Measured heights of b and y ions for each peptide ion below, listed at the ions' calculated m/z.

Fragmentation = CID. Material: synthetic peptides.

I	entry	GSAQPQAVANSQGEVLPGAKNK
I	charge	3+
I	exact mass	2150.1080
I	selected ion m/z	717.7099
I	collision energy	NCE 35
m/z	Relative	ion
344.156	30	b4
614.362	20	y6
640.305	50	b7
706.878	60	y14++
756.412	30	y15++
791.931	30	y16++
855.960	20	y17++
904.487	1000	y18++
968.516	20	y19++
1004.035	10	y20++
//

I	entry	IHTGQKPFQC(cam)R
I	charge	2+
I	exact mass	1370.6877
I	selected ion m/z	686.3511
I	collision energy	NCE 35
m/z	Relative	ion
251.150	259	b2
335.150	45	y2
352.198	101	b3
409.219	22	b4
418.216	22	y6++
463.208	101	y3
510.756	11	y8++
519.280	56	b9++
537.278	169	b5
561.280	730	y9++
599.295	79	b10++
610.277	45	y4
629.809	483	y10++
665.373	303	b6
707.329	1000	y5
835.424	202	y6
909.494	45	b8
963.483	67	y7
1020.504	416	y8
1037.553	34	b9
1121.552	551	y9
1197.583	22	b10
//

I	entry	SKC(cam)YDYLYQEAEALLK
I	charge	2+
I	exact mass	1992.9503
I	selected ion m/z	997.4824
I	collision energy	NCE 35
m/z	Relative	ion
373.281	40	y3
376.165	70	b3
444.318	100	y4
539.228	80	b4
573.361	70	y5
644.398	150	y6
654.255	370	b5
711.306	20	b11++
773.440	210	y7
775.827	20	b12++
809.904	20	y13++
811.346	60	b13++
817.319	180	b6
867.888	60	b14++
889.919	60	y14++
901.499	400	y8
924.430	40	b15++
930.403	430	b7
953.966	60	y15++
1064.562	1000	y9
1093.466	250	b8
1177.646	580	y10
1221.525	120	b9
1340.710	930	y11
1350.567	130	b10
1421.604	70	b11
1455.737	350	y12
1550.647	120	b12
1618.800	320	y13
1621.684	100	b13
1734.768	160	b14
1778.831	320	y14
1847.852	90	b15
//

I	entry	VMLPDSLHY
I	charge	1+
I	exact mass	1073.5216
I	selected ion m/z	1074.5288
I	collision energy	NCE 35
m/z	Relative	ion
319.140	100	y2
432.224	30	y3
519.256	140	y4
556.280	10	b5
634.283	40	y5
643.312	90	b6
731.336	690	y6
756.396	130	b7
844.420	320	y7
893.455	1000	b8
975.460	40	y8
//

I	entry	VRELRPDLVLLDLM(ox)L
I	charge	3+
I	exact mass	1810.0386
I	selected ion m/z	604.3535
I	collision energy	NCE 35
m/z	Relative	ion
279.137	68	y2
376.232	27	b6++
392.221	27	y3
507.248	41	y4
539.822	68	b9++
596.364	54	b10++
652.906	122	b11++
710.420	203	b12++
733.416	14	y6
766.962	1000	b13++
840.479	730	b14++
//

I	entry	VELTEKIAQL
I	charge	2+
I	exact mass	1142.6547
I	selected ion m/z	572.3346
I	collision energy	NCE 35
m/z	Relative	ion
229.118	630	b2
260.160	180	y2
331.198	110	y3
342.202	230	b3
350.697	20	b6++
401.737	20	y7++
407.239	100	b7++
442.758	70	b8++
443.250	170	b4
444.282	110	y4
458.279	150	y8++
506.787	1000	b9++
522.800	70	y9++
700.388	100	b6
701.419	350	y6
802.467	600	y7
813.472	330	b7
884.509	570	b8
915.551	980	y8
1012.567	190	b9
1044.594	30	y9
//

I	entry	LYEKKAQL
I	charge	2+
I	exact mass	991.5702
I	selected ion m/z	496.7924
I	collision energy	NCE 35
m/z	Relative	ion
277.155	219	b2
331.198	27	y3
358.719	68	y6++
367.216	55	b6++
406.197	151	b3
431.245	137	b7++
440.250	1000	y7++
459.293	151	y4
587.388	247	y5
662.387	82	b5
716.430	507	y6
733.424	68	b6
861.483	55	b7
879.493	41	y7
//

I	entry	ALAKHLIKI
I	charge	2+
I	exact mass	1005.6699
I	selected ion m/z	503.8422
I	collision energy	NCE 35
m/z	Relative	ion
185.128	60	b2
256.166	30	b3
260.197	260	y2
261.163	40	b5++
373.281	90	y3
374.247	40	b7++
376.263	90	y6++
384.261	20	b4
411.782	190	y7++
438.295	1000	b8++
468.324	90	y8++
486.365	480	y4
521.319	10	b5
623.424	190	y5
634.404	160	b6
747.488	910	b7
751.519	50	y6
822.556	150	y7
875.583	20	b8
//

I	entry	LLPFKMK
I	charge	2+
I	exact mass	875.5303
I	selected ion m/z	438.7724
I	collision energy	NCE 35
m/z	Relative	ion
227.175	290	b2
324.228	30	b3
325.688	950	y5++
382.230	30	y6++
553.317	20	y4
650.369	1000	y5
//

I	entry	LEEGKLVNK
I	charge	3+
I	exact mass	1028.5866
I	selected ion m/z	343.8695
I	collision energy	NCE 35
m/z	Relative	ion
147.113	20	y1
237.158	80	y4++
243.134	330	b2
261.156	50	y2
279.150	20	b5++
329.716	280	y6++
335.692	20	b6++
360.224	70	y3
372.177	40	b3
385.226	670	b7++
394.237	890	y7++
429.198	30	b4
442.248	10	b8++
458.759	1000	y8++
473.308	70	y4
557.293	30	b5
658.425	10	y6
//